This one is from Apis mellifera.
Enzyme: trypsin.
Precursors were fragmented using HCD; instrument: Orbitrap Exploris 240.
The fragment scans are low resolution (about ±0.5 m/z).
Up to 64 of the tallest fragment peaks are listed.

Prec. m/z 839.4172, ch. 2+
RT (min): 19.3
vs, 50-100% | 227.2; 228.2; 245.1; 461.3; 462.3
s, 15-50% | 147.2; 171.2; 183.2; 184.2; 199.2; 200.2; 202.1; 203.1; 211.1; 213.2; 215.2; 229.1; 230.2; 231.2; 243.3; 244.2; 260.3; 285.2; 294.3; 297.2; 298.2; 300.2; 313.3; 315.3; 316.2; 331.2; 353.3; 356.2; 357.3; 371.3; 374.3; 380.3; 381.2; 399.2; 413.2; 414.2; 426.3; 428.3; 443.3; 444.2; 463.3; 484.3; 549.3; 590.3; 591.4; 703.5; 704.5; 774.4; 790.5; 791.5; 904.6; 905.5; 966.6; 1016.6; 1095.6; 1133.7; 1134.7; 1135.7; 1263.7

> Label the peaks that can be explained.
147.2 y1, 211.1 b2-NH3, 228.2 b2, 243.3 y2-NH3, 260.3 y2, 297.2 b3-H2O, 298.2 b3-NH3, 315.3 b3, 356.2 y3-H2O, 357.3 y3-NH3, 374.3 y3, 399.2 b4-NH3, 443.3 y4-H2O, 461.3 y4, 590.3 y5, 703.5 y6, 774.4 b7, 790.5 y7, 904.6 y8, 1133.7 y10

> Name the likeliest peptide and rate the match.
#1 LNSTETQNSIESNLK (prob. 99%)

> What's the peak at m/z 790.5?
m/z: 790.5 | Ion: y7 | Description: the last 7 residues (SIESNLK), charge 1+

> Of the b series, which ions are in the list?
b2, b3 and b7.

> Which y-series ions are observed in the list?
y1, y2, y3, y4, y5, y6, y7, y8 and y10.